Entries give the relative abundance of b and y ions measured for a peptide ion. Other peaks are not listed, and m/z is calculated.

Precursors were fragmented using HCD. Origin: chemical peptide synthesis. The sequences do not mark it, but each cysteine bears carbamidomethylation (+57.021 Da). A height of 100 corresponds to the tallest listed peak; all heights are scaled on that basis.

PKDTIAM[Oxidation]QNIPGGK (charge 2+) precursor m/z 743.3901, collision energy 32
147.11 3 [y1+]
204.13 8 [y2+]
226.15 14 [b2+]
261.16 9 [y3+]
341.18 9 [b3+]
358.21 100 [y4+]
442.23 5 [b4+]
471.29 4 [y5+]
508.25 1 [b9++]
555.31 9 [b5+]
564.79 1 [b10++]
585.34 4 [y6+]
626.35 5 [b6+]
694.86 6 [y13++]
713.39 4 [y7+]
773.39 3 [b7+]
860.43 4 [y8+]
931.47 14 [y9+]
1015.49 7 [b9+]
1044.55 4 [y10+]
1128.57 18 [b10+]
1145.60 4 [y11+]
1260.63 8 [y12+]

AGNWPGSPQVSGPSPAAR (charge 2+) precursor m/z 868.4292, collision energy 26
129.07 1 [b2+]
175.12 3 [y1+]
243.11 38 [b3+]
246.16 3 [y2+]
414.25 7 [y4+]
429.19 22 [b4+]
501.28 1 [y5+]
526.24 3 [b5+]
533.79 8 [y11++]
583.26 3 [b6+]
598.33 6 [y6+]
654.34 95 [y14++]
655.35 34 [y7+]
670.29 17 [b7+]
742.38 25 [y8+]
747.38 25 [y15++]
804.40 2 [y16++]
841.45 6 [y9+]
895.41 1 [b9+]
969.51 3 [y10+]
994.47 5 [b10+]
1066.56 59 [y11+]
1081.51 3 [b11+]
1138.53 1 [b12+]
1153.60 6 [y12+]
1210.62 16 [y13+]
1307.67 100 [y14+]
1322.61 1 [b14+]
1490.70 1 [b16+]
1561.74 1 [b17+]

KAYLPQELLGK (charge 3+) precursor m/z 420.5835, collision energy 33
147.11 38 [y1+]
159.11 2 [y3++]
200.14 8 [b2+]
204.13 73 [y2+]
317.22 43 [y3+]
363.20 29 [b3+]
392.73 11 [y7++]
430.30 24 [y4+]
476.29 100 [b4+]
559.34 31 [y5+]
573.34 10 [b5+]
687.40 9 [y6+]
701.40 7 [b6+]
784.46 5 [y7+]
830.44 6 [b7+]

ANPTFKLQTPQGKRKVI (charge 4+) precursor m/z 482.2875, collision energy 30
132.10 2 [y1+]
186.09 22 [b2+]
231.17 1 [y2+]
309.20 1 [y8+++]
350.75 1 [y6++]
359.27 1 [y3+]
414.77 1 [y7++]
463.30 16 [y8++]
465.96 4 [y12+++]
513.82 8 [y9++]
514.99 12 [y13+++]
548.67 25 [y14+++]
577.85 7 [y10++]
581.02 100 [y15+++]
619.04 2 [y16+++]
634.40 17 [y11++]
698.44 12 [y12++]
700.48 4 [y6+]
771.98 15 [y13++]
822.50 9 [y14++]
925.59 6 [y8+]
1026.64 2 [y9+]

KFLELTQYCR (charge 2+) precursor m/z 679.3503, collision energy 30
175.12 7 [y1+]
276.17 16 [b2+]
335.15 5 [y2+]
389.25 11 [b3+]
498.21 9 [y3+]
518.30 8 [b4+]
541.77 1 [y8++]
615.30 1 [y9++]
626.27 17 [y4+]
631.38 8 [b5+]
727.32 46 [y5+]
732.43 3 [b6+]
840.40 47 [y6+]
860.49 2 [b7+]
969.45 63 [y7+]
1023.55 2 [b8+]
1082.53 100 [y8+]
1183.58 1 [b9+]
1229.60 68 [y9+]

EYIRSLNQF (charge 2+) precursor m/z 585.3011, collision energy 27
166.09 70 [y1+]
293.11 28 [b2+]
294.14 18 [y2+]
406.20 8 [b3+]
408.19 9 [y3+]
438.73 8 [b7++]
502.76 24 [b8++]
562.30 20 [b4+]
649.33 6 [b5+]
762.41 43 [b6+]
764.40 30 [y6+]
876.46 100 [b7+]
877.49 70 [y7+]
1004.52 50 [b8+]

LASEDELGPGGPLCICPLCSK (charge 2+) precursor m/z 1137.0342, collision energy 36
147.11 8 [y1+]
185.13 14 [b2+]
234.14 7 [y2+]
272.16 10 [b3+]
394.18 53 [y3+]
516.23 7 [b5+]
604.31 100 [y5+]
645.27 10 [b6+]
764.34 71 [y6+]
877.43 22 [y7+]
1037.46 32 [y8+]
1247.59 27 [y10+]
1304.62 9 [y11+]
1361.64 11 [y12+]
1458.69 36 [y13+]
1515.71 31 [y14+]

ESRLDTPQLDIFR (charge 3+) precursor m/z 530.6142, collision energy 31
175.12 9 [y1+]
217.08 1 [b2+]
322.19 12 [y2+]
332.19 3 [y5++]
351.67 2 [b6++]
373.18 2 [b3+]
396.22 1 [y6++]
400.20 11 [b7++]
435.27 39 [y3+]
444.75 45 [y7++]
464.23 8 [b8++]
486.27 2 [b4+]
495.27 2 [y8++]
520.77 3 [b9++]
550.30 89 [y4+]
601.29 32 [b5+]
663.38 100 [y5+]
687.38 1 [y11++]
702.34 81 [b6+]
730.90 1 [y12++]
791.44 28 [y6+]
888.49 10 [y7+]
927.45 31 [b8+]
1155.56 2 [b10+]

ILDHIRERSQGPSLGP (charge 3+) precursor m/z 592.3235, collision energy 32
116.07 82 [y1+]
173.09 100 [y2+]
227.18 2 [b2+]
286.18 2 [y3+]
342.20 1 [b3+]
373.21 1 [y4+]
479.26 1 [b4+]
517.30 1 [b8++]
560.81 3 [b9++]
624.84 3 [b10++]
648.85 1 [y12++]
653.35 8 [b11++]
701.88 2 [b12++]
717.38 13 [y13++]
745.40 68 [b13++]
748.45 1 [b6+]
774.90 26 [y14++]
801.94 58 [b14++]
830.45 96 [b15++]
831.44 31 [y15++]
877.49 1 [b7+]

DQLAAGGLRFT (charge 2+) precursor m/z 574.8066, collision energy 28
120.07 1 [y1+]
244.09 100 [b2+]
267.13 4 [y2+]
357.18 44 [b3+]
361.20 1 [y7++]
396.72 1 [y8++]
423.24 4 [y3+]
428.21 18 [b4+]
441.74 2 [b9++]
453.26 2 [y9++]
499.25 6 [b5+]
515.28 1 [b10++]
517.29 1 [y10++]
536.32 3 [y4+]
556.27 1 [b6+]
593.34 8 [y5+]
613.29 1 [b7+]
650.36 49 [y6+]
721.40 58 [y7+]
726.38 1 [b8+]
792.44 58 [y8+]
882.48 3 [b9+]
905.52 27 [y9+]
1029.55 1 [b10+]

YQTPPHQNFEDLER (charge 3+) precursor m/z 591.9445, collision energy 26
175.12 2 [y1+]
292.13 41 [b2+]
304.16 1 [y2+]
362.67 1 [b6++]
393.18 9 [b3+]
404.70 1 [y6++]
417.25 4 [y3+]
426.70 1 [b7++]
483.73 1 [b8++]
525.75 1 [y8++]
532.27 4 [y4+]
594.28 6 [y9++]
642.80 18 [y10++]
661.32 4 [y5+]
691.33 77 [y11++]
724.34 1 [b6+]
741.85 100 [y12++]
805.88 2 [y13++]
808.38 3 [y6+]
922.43 4 [y7+]
1050.49 2 [y8+]
1187.54 2 [y9+]
1284.60 5 [y10+]
1381.65 1 [y11+]